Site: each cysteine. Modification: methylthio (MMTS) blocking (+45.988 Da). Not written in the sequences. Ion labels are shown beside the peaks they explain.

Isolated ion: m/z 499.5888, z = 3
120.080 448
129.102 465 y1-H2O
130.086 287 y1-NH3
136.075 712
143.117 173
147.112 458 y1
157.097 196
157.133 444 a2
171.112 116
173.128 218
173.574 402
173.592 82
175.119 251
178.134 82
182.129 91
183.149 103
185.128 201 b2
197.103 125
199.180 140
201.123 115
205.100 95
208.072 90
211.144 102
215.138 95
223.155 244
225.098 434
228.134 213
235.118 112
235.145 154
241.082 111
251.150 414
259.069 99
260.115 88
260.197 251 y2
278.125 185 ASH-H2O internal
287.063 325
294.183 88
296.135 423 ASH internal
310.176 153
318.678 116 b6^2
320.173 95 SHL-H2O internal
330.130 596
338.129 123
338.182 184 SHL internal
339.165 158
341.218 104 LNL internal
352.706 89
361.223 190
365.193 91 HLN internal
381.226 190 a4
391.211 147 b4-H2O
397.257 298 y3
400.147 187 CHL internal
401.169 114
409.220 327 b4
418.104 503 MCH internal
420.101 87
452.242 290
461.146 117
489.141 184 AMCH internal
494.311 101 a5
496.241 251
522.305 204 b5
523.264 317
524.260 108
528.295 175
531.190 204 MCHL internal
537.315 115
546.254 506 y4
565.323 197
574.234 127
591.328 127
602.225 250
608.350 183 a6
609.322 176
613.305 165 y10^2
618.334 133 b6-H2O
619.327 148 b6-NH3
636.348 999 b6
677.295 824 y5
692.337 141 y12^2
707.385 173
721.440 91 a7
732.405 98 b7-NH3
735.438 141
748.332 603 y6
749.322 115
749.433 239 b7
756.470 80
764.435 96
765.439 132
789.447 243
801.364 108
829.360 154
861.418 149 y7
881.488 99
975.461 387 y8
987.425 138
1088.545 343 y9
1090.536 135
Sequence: LASHLNLAMCHLK
Confidence: firm
Alternatives: n/a
Modified residues: only the fixed ones; Precursor error: -1.1 ppm; Cleavages seen: 12 of 12; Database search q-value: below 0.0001; Source protein: Peptidyl-prolyl cis-trans isomerase FKBP4 (Fkbp4, P30416)

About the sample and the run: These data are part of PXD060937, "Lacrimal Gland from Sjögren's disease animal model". The sample analysed here came from Mus musculus. Experimental condition: material: lacrimal gland; strain: BALB/c; health: healthy control; time: 38 weeks of age; extract: urea lysate, S-Trap tryptic digest. Digestion was done with trypsin. Spectra from Orbitrap Fusion ETD, fragmentation method HCD.